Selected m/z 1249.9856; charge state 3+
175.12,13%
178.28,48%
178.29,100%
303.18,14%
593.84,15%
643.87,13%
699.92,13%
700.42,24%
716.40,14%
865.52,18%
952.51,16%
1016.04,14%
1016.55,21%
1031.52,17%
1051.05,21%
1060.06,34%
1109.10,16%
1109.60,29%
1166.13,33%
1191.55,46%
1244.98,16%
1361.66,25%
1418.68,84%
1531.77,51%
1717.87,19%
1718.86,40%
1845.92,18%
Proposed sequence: ALKPLGREPHSVIGSSC[+57.0215]IGASVIGGIC[+57.0215]NNSGGSLVQR (high)
Chemical formula: C157H267N51O51S2; Error: +1.1 ppm; Bond coverage: 13 of 36; From protein: Quinone-dependent D-lactate dehydrogenase (dld, P06149); Organism: Escherichia coli; Order taken from the database: A1-E8, P9-S11, V12-I13, G14-I18, G19-A20, S21-V22, G25-I26, N28-S30, G31-V35
What each peak is:
y1+: 175.12
y2+: 303.18
b11++: 593.84
b13++: 699.92
y7+: 716.40
b8+: 865.52
b20++: 1016.04
b20++ isotope: 1016.55
y10+: 1031.52
b21-NH3++: 1051.05
b22++: 1109.10
b22++ isotope: 1109.60
y11+: 1191.55
y13+: 1361.66
y14+: 1418.68
y15+: 1531.77
y17+: 1717.87
y19+: 1845.92

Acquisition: Sample origin: Escherichia coli. Recorded for this sample: run type: fraction series; strain: K12; material: affinity pull-down eluate from cell lysate; genotype: SPA-tagged nusG; treatment: anti-FLAG pull-down, bait NusG; extract: sulfo-SDA crosslinked tryptic peptides, peptide size exclusion fraction; fraction: SEC fraction 06. Peptides were generated by digestion with trypsin. The instrument was Orbitrap Fusion Lumos.